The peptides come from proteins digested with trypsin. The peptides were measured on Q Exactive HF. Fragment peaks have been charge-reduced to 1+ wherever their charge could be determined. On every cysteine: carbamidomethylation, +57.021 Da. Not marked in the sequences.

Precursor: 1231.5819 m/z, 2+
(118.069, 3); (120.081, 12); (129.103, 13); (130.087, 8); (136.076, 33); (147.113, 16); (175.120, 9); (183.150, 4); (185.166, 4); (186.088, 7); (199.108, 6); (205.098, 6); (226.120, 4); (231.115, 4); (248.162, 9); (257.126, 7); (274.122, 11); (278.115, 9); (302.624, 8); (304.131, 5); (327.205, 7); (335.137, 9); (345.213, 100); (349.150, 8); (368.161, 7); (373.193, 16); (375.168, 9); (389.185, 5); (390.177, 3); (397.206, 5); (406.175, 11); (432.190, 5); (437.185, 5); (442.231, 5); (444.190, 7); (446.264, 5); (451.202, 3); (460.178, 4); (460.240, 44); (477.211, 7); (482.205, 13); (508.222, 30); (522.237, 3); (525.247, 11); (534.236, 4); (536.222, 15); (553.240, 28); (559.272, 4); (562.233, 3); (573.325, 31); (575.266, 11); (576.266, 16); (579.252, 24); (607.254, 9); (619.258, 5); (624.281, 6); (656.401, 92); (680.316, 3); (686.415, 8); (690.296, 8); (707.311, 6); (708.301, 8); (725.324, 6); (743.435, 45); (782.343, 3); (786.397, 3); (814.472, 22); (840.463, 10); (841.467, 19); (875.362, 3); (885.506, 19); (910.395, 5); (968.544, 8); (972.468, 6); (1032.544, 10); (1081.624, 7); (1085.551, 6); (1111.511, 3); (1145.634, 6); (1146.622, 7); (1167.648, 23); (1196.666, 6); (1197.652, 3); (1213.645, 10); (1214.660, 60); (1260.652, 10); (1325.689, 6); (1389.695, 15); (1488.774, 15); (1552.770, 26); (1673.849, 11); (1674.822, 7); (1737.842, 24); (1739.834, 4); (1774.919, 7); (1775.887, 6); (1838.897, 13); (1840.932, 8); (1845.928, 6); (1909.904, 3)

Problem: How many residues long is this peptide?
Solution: 23 residues long.

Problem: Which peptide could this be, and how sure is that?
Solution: FGYNAATGQYEDLM[+15.9949]AAGIIDPTK (very strong)

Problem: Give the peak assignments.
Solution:
m/z 345.21: y3
m/z 743.44: y7
m/z 460.24: y4
m/z 136.08: imm(Y)
m/z 573.33: y5
m/z 553.24: b5
m/z 1552.77: y14
m/z 1737.84: y16
m/z 814.47: y8
m/z 885.51: y9
m/z 147.11: y1
m/z 536.22: b5-17
m/z 1389.70: y13
m/z 129.10: y1-18
m/z 1838.90: y17
m/z 482.21: b4
m/z 120.08: imm(F)
m/z 525.25: a5
m/z 406.18: int(GYNA)
m/z 1673.85: y16-64
m/z 1260.65: y12
m/z 1032.54: y10
m/z 335.14: int(GYN)
m/z 278.12: int(YN)
m/z 248.16: y2
m/z 607.25: b6-17
m/z 708.30: b7-17
m/z 349.15: int(YNA)
m/z 968.54: y10-64
m/z 130.09: y1-17
m/z 686.42: y6
m/z 1081.62: y11-64
m/z 186.09: int(NA)
m/z 327.21: y3-18
m/z 257.13: int(NAA)
m/z 368.16: b3
m/z 725.32: b7
m/z 707.31: b7-18
m/z 624.28: b6
m/z 199.11: int(PT)
m/z 1145.63: y11
m/z 1845.93: y18-64
m/z 205.10: b2
m/z 910.40: b9
m/z 442.23: y4-18
m/z 782.34: b8
m/z 1909.90: y18